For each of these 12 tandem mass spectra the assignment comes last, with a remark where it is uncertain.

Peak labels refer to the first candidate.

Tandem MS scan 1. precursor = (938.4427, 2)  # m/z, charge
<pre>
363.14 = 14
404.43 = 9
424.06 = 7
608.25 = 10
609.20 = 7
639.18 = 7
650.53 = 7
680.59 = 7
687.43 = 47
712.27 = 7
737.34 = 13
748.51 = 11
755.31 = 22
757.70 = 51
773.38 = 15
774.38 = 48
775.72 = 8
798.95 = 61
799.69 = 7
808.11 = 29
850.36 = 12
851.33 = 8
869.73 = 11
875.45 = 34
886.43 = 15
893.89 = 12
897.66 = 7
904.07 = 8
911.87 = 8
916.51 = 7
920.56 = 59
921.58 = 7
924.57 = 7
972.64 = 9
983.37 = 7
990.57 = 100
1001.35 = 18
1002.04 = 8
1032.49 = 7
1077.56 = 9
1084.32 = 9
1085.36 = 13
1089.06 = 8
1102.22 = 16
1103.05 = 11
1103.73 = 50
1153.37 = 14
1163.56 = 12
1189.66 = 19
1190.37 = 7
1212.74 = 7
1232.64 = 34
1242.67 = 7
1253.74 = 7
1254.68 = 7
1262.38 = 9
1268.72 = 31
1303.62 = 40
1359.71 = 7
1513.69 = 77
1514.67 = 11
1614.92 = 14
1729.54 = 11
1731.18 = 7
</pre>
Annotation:
  363.14 b(3)+
  404.43 y(4)+
  687.43 y(6)+
  748.51 y(14)-H2O++
  755.31 b(7)-H2O+
  757.70 y(14)++
  773.38 b(7)+
  774.38 y(7)+
  798.95 y(15)-H2O++
  808.11 y(15)++
  875.45 y(8)+
  886.43 b(8)+
  983.37 b(9)-H2O+
  990.57 y(9)+
  1001.35 b(9)+
  1084.32 b(10)-H2O+
  1103.73 y(10)+
  1189.66 b(11)+
  1232.64 y(11)+
  1268.72 b(12)-H2O+
  1303.62 y(12)+
  1513.69 y(14)+
  1514.67 y(14)+ isotope
  1614.92 y(15)+
Assignment: C(+71.04)STPIAEIDTSPWEGAK
Certainty: fairly confident, 90%
Also possible: none in contention
Explained intensity: 66%
Order not fixed by the main ion series: C1-S2, P4-I5, P12-W13, E14-K17

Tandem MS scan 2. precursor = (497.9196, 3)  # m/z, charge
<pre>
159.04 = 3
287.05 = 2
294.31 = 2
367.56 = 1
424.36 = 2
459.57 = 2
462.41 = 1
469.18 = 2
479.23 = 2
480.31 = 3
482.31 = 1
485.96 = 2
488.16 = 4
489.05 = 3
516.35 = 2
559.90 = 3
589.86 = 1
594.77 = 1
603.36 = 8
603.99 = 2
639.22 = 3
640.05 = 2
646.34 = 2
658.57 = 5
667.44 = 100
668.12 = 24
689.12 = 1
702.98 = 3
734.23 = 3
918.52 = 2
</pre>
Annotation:
  159.04 b(2)+
  294.31 y(2)+
  424.36 y(7)++
  459.57 y(8)++
  469.18 y(14)+++
  559.90 y(10)++
  603.36 y(11)++
  667.44 y(13)++
  702.98 y(14)++
  734.23 y(6)+
  918.52 y(8)+
Assignment: SAGASSLAIN(+0.98)THSFK
Certainty: fairly confident, 90%
Also possible: none in contention
Explained intensity: 67%
Order not fixed by the main ion series: G3-A4, S6-L7, N10-S13, F14-K15

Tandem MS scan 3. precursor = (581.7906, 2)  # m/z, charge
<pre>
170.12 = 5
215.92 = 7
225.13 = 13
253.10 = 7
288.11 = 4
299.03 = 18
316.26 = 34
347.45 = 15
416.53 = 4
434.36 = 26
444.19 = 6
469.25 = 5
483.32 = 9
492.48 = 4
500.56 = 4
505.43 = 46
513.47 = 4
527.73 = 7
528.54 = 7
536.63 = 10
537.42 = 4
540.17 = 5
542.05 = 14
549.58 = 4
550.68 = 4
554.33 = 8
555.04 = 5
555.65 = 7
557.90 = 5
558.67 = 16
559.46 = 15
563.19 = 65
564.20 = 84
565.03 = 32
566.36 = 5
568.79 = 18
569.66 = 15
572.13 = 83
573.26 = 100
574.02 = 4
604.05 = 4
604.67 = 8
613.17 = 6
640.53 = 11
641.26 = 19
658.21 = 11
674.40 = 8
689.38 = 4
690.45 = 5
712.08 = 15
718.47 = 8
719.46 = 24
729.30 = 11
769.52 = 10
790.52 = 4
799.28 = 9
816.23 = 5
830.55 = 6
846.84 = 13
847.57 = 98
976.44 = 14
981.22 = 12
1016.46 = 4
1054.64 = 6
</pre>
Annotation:
  288.11 a(2)+
  316.26 b(2)+
  347.45 y(3)+
  434.36 y(4)+
  444.19 b(3)+
  505.43 y(5)+
  573.26 parent-H2O++
  604.67 y(6)+
  641.26 b(5)-NH3+
  658.21 b(5)+
  719.46 y(7)+
  729.30 b(6)+
  799.28 b(7)-NH3+
  830.55 y(8)-NH3+
  847.57 y(8)+
  976.44 y(9)+
  1016.46 b(9)+
Assignment: WEQN(+0.98)VASSIK
Certainty: fairly confident, 90%
Also possible: WEQ(+0.98)NVASSIK - doubtful, 5%
The doubt is over which residue is modified.
Explained intensity: 42%
Order not fixed by the main ion series: S8-I9

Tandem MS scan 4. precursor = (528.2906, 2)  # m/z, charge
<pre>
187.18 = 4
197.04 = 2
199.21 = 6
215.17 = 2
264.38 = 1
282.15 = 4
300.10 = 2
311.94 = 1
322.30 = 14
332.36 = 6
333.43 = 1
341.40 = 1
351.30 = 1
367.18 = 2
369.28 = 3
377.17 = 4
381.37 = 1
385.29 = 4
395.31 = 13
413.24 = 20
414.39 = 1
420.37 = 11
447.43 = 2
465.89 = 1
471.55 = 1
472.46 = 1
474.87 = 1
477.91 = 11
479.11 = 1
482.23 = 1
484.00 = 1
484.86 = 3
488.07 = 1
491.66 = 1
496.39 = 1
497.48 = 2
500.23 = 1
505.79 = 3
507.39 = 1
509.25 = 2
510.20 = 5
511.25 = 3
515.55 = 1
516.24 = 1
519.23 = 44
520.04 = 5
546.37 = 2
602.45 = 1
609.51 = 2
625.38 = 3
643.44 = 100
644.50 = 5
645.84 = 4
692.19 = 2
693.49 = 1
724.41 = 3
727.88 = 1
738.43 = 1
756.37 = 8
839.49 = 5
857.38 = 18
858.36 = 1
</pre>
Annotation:
  199.21 b(2)+
  282.15 b(3)-H2O+
  300.10 b(3)+
  322.30 y(7)++
  332.36 y(4)+
  385.29 a(4)+
  395.31 b(4)-H2O+
  413.24 b(4)+
  414.39 b(4)+ isotope
  420.37 y(9)-H2O++
  477.91 y(10)++
  510.20 b(5)+
  519.23 parent-H2O++
  546.37 y(6)+
  625.38 y(7)-H2O+
  643.44 y(7)+
  644.50 y(7)+ isotope
  724.41 b(7)+
  756.37 y(8)+
  839.49 y(9)-H2O+
  857.38 y(9)+
  858.36 y(9)+ isotope
Assignment: TPTLPVN(+0.98)GGAK
Certainty: confident, 99%
Also possible: none in contention
Explained intensity: 80%
From protein: Malate dehydrogenase (HYQ45_016805, A0A8I2Z489)
Location: 32-42
Order not fixed by the main ion series: V6-N7, G8-K11

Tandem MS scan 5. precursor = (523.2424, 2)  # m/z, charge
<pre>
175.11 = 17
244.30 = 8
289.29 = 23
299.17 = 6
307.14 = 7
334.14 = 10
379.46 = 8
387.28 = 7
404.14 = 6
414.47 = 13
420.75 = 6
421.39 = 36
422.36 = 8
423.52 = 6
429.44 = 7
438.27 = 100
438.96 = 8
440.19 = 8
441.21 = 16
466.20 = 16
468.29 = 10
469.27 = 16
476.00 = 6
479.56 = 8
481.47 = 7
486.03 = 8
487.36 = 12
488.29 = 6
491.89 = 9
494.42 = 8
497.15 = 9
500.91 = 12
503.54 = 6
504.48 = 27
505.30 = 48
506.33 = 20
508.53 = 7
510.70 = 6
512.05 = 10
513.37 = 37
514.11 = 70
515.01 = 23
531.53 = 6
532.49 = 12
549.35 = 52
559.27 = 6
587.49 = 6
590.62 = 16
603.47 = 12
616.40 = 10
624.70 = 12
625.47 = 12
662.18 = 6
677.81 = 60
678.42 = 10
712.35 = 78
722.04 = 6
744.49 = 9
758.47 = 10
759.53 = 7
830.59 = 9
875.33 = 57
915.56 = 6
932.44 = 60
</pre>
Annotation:
  289.29 y(2)-H2O+
  307.14 y(2)+
  334.14 b(3)+
  404.14 y(3)-NH3+
  421.39 y(3)+
  422.36 y(3)+ isotope
  438.27 y(6)++
  497.15 b(4)+
  514.11 parent-H2O++
  549.35 y(4)+
  625.47 b(5)+
  712.35 y(5)+
  875.33 y(6)+
  915.56 y(7)-NH3+
  932.44 y(7)+
Assignment: IGYYQNC(+57.02)K
Certainty: confident, 99%
Also possible: none in contention
Explained intensity: 47%
Order not fixed by the main ion series: C7-K8

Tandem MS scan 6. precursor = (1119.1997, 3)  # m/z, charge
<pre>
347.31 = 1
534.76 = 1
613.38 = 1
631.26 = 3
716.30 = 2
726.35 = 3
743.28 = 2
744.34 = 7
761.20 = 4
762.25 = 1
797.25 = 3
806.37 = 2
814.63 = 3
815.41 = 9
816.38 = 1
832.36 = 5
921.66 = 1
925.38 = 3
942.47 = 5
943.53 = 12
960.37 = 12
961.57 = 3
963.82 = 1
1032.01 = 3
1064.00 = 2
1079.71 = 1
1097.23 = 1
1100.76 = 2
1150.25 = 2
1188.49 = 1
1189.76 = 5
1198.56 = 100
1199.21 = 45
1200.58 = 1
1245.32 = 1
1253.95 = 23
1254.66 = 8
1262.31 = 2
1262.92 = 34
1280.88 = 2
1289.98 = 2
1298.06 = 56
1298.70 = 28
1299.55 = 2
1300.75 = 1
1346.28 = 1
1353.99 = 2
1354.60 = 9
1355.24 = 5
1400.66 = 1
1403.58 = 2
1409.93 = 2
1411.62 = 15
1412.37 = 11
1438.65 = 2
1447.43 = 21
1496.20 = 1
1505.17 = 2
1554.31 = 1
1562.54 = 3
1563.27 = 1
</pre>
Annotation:
  631.26 b(6)-NH3+
  744.34 b(7)-NH3+
  761.20 b(7)+
  762.25 b(7)+ isotope
  815.41 y(16)++
  942.47 b(9)-H2O+
  943.53 b(9)-NH3+
  960.37 b(9)+
  1032.01 y(30)+++
  1064.00 y(20)++
  1198.56 y(23)++
  1262.92 y(24)++
  1298.06 y(25)++
  1354.60 y(26)++
  1411.62 y(27)++
  1447.43 y(28)++ or b(28)++
  1562.54 b(30)++
Assignment: FDTVANLAQPGDWVVIELGHNDGGSLSTDN(+0.98)GR
Certainty: leaning, 70%
Also possible: FDTVANLAQPGDWVVIELGHN(+0.98)DGGSLSTDNGR - doubtful, 5%
The doubt is over which residue is modified.

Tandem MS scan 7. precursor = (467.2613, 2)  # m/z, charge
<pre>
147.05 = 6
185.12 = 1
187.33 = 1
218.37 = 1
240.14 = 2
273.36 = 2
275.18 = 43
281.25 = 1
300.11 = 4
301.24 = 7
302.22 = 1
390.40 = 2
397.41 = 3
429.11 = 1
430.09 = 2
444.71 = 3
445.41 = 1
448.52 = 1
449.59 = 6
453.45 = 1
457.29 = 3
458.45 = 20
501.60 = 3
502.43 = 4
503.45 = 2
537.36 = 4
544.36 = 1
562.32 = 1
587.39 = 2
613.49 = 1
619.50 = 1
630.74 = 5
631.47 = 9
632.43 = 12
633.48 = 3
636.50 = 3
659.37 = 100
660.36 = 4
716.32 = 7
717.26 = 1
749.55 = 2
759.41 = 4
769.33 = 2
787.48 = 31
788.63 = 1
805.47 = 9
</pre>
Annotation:
  147.05 y(1)+
  275.18 y(3)+
  397.41 b(3)+
  458.45 parent-H2O++
  537.36 y(5)+
  631.47 a(5)+
  636.50 y(6)+
  659.37 b(5)+
  660.36 b(5)+ isotope
  716.32 b(6)+
  717.26 b(6)+ isotope
  749.55 y(7)+
  759.41 a(7)+
  787.48 b(7)+
  788.63 b(7)+ isotope
Assignment: (+27.99)-RIVFDGAK
Certainty: fairly confident, 85%
Also possible: none in contention
Explained intensity: 73%
Order not fixed by the main ion series: F4-D5

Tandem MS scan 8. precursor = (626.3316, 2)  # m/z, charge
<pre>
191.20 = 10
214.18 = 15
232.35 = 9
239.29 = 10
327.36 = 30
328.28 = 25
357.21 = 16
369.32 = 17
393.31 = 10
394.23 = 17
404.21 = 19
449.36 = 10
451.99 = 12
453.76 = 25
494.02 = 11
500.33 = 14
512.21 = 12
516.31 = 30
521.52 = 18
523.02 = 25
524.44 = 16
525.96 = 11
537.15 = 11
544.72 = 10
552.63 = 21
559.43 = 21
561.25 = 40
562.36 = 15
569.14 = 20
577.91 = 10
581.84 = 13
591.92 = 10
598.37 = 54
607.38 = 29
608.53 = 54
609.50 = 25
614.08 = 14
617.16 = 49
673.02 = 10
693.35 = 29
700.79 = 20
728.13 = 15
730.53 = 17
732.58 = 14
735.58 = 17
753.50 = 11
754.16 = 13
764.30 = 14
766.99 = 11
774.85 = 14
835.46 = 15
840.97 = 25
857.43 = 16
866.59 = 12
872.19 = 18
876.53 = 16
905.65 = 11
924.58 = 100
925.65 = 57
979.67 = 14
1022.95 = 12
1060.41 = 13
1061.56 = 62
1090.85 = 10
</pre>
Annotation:
  191.20 y(2)+
  559.43 y(6)+
  561.25 b(6)-H2O+
  617.16 parent-H2O++
  693.35 b(7)+
  730.53 y(8)+
  764.30 b(8)+
  924.58 y(10)+
  925.65 y(10)+ isotope
  1061.56 b(11)+
Assignment: N(+0.98)VLPPGNAPTVTA
Certainty: tentative, 60%
Also possible: NVLPPGN(+0.98)APTVTA - doubtful, 30%
The doubt is over which residue is modified.

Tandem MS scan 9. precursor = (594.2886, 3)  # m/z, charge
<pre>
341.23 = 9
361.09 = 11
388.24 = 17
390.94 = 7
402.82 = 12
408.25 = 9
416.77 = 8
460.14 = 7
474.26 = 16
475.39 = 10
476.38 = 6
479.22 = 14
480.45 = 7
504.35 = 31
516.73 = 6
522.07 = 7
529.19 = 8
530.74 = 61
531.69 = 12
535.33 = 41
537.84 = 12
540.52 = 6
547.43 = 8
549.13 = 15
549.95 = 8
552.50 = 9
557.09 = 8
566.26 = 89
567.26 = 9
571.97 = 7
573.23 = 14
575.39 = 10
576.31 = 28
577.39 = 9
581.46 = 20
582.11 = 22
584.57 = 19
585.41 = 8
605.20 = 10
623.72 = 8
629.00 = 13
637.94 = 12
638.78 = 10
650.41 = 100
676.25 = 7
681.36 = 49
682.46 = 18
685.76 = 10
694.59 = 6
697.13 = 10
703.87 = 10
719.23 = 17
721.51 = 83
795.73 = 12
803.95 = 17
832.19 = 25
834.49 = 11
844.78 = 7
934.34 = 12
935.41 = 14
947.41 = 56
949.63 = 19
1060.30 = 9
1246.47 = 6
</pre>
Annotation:
  341.23 y(7)++
  408.25 y(4)+
  479.22 y(5)+
  504.35 b(5)+
  537.84 y(10)++
  540.52 b(10)-H2O++
  549.13 b(10)++
  573.23 b(6)-H2O+
  576.31 y(6)-H2O+
  577.39 y(6)-H2O+ isotope
  637.94 y(12)++
  650.41 b(12)++
  681.36 y(7)+
  682.46 y(7)+ isotope
  694.59 y(13)++
  934.34 b(9)+
Assignment: VAGYISLDDYSDAGGFK with an M+3 precursor
Certainty: fairly confident, 90%
Also possible: none in contention
Explained intensity: 30%
Order not fixed by the main ion series: V1-Y4, S6-L7, S11-D12, G14-K17

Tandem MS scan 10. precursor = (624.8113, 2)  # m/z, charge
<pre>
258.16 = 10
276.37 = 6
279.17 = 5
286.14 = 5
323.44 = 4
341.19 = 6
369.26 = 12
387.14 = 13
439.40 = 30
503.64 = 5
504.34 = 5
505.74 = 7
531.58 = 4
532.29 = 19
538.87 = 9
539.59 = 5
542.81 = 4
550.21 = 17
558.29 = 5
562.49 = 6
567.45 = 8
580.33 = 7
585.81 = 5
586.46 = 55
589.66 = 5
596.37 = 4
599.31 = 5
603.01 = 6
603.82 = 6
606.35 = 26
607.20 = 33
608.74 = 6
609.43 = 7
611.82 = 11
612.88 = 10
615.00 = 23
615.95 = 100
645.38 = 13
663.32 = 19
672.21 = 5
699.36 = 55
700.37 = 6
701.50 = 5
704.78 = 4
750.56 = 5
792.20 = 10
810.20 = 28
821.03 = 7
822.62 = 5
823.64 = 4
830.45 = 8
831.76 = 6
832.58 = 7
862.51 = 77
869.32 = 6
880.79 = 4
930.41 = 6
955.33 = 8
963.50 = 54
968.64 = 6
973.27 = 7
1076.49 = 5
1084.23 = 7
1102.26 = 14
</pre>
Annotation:
  258.16 a(3)+ or y(2)-H2O+
  286.14 b(3)+
  369.26 b(4)-H2O+
  387.14 b(4)+
  439.40 y(3)+
  532.29 b(5)-H2O+
  538.87 y(8)++
  550.21 b(5)+
  567.45 y(9)++
  586.46 y(4)+
  615.95 parent-H2O++
  645.38 b(6)-H2O+
  663.32 b(6)+
  699.36 y(5)+
  700.37 y(5)+ isotope
  792.20 b(7)-H2O+
  810.20 b(7)+
  862.51 y(6)+
  955.33 b(8)-H2O+
  963.50 y(7)+
  1076.49 y(8)+
  1102.26 b(9)+
Assignment: N(+0.98)GLTYLFYEK
Certainty: confident, 99%
Also possible: none in contention
Explained intensity: 64%
Order not fixed by the main ion series: Y8-E9

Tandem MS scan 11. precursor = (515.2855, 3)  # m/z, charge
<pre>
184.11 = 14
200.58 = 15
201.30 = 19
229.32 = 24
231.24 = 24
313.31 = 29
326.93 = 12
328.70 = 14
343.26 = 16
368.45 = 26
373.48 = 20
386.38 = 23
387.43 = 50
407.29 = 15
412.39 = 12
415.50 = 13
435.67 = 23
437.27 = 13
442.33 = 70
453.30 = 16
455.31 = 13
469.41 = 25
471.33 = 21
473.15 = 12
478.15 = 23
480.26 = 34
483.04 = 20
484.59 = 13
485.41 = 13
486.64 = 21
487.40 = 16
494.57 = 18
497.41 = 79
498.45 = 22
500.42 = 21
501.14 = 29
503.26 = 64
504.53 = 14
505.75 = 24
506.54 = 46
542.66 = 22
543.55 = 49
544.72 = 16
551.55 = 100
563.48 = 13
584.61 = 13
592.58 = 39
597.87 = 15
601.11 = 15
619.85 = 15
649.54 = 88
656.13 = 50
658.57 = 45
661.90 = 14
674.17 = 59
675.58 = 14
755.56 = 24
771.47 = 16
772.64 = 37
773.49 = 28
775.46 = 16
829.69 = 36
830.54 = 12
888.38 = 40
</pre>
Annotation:
  229.32 b(2)+ or y(2)-NH3+
  343.26 y(3)+
  386.38 y(7)++
  387.43 b(7)++
  435.67 y(8)++ or b(8)-H2O++
  442.33 y(4)+
  543.55 y(5)+
  544.72 y(5)+ isotope
  592.58 b(11)-H2O++
  658.57 y(12)++
  674.17 b(6)+
  771.47 y(7)+
  888.38 b(8)+
Assignment: DITC(+71.04)GIVDLTVPVK
Certainty: leaning, 70%
Also possible: none in contention

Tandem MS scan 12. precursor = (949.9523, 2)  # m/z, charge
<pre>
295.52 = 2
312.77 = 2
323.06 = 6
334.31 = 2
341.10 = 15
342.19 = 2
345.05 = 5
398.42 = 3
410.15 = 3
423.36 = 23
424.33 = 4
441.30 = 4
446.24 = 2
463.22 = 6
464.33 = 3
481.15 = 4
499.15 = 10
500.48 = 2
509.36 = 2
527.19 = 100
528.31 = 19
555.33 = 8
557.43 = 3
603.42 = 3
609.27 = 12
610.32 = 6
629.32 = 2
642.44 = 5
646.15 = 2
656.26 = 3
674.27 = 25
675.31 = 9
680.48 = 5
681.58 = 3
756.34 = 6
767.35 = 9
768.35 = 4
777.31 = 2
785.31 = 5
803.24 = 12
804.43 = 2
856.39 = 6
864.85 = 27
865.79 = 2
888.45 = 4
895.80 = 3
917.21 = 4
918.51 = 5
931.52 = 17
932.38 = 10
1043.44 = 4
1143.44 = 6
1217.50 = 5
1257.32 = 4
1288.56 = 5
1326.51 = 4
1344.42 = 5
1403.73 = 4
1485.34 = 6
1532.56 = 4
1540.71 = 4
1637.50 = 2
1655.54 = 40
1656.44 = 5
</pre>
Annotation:
  341.10 y(3)-H2O+
  441.30 y(4)-NH3+
  555.33 y(5)+
  609.27 y(10)++
  642.44 y(6)+
  756.34 y(7)+
  856.39 b(8)+
  864.85 y(15)++
  1043.44 y(9)+
  1143.44 b(10)+
  1217.50 y(10)+
  1257.32 b(11)+
  1288.56 y(11)+
  1326.51 b(12)-H2O+
  1344.42 b(12)+
  1403.73 y(12)+
  1532.56 y(13)+
  1540.71 b(14)+
  1655.54 b(15)+
  1656.44 b(15)+ isotope
Assignment: GLPVEDAC(+71.04)TWNSPVDPK
Certainty: leaning, 70%
Also possible: none in contention

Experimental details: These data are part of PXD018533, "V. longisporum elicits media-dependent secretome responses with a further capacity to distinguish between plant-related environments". The sample comes from Verticillium longisporum. Enzymatic digestion was performed using trypsin. Which instrument and fragmentation? LTQ Orbitrap Velos and CID. Fragment m/z values are accurate only to about 0.5.